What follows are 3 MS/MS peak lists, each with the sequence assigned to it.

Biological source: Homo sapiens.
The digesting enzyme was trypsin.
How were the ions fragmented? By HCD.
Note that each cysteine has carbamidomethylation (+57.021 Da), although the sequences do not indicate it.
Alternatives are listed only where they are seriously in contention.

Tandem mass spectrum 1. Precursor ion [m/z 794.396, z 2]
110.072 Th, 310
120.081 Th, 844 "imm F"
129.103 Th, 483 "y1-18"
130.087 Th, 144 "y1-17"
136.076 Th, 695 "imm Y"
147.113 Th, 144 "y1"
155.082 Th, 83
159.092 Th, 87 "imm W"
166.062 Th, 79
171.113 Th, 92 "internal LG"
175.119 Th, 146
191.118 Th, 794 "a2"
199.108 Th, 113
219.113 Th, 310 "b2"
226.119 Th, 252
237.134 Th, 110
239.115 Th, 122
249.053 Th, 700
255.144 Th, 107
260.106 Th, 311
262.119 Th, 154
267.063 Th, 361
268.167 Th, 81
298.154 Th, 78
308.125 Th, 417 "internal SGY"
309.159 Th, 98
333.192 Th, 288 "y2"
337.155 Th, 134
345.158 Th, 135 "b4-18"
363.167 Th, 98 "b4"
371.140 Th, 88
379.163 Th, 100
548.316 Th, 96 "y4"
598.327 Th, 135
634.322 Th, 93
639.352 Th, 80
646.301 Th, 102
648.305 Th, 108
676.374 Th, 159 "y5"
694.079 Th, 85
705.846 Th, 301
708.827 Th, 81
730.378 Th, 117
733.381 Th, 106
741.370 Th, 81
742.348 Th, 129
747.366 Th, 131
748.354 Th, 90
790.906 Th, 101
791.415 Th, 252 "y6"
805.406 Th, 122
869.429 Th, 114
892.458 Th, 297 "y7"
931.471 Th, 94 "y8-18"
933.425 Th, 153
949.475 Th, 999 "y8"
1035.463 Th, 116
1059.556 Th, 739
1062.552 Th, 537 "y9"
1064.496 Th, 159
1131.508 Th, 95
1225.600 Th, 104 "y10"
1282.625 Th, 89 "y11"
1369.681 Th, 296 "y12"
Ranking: {"AFSGYLGTDQSKWK": "99%"}

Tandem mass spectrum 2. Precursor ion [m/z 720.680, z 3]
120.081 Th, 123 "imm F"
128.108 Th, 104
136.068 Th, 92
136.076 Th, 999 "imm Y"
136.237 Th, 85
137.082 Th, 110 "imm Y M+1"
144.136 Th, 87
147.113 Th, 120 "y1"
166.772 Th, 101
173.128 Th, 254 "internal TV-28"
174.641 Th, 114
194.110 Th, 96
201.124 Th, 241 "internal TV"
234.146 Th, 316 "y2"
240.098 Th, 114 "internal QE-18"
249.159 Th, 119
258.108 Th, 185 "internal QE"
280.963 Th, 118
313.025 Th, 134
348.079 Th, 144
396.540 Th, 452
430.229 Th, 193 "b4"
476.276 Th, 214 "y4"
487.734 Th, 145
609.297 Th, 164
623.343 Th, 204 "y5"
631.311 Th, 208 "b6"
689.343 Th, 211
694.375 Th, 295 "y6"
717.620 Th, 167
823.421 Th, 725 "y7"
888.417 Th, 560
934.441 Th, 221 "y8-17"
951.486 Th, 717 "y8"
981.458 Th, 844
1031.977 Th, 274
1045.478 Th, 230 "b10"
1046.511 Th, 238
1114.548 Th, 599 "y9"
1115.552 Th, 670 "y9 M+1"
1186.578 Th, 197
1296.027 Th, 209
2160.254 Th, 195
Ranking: {"QTTVSNSQQAYQEAFEISK picked at isotope +1": "85%"}

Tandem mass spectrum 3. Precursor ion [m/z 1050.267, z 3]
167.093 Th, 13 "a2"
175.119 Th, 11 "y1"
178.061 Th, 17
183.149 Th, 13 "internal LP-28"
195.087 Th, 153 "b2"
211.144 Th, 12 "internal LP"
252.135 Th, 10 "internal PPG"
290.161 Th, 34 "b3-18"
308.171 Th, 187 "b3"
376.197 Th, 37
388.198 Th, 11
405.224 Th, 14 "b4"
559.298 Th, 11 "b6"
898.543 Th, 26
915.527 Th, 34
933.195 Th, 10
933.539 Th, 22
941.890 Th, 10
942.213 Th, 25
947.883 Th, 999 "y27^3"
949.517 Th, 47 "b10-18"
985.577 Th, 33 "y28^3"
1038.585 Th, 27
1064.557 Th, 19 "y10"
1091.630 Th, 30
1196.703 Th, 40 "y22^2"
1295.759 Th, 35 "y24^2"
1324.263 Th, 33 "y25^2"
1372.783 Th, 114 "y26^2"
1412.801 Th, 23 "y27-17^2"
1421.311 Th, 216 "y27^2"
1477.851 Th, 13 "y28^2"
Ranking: {"GHLPPGPTPLPLLGNLLQLRPGALYSGLMR": "90%"}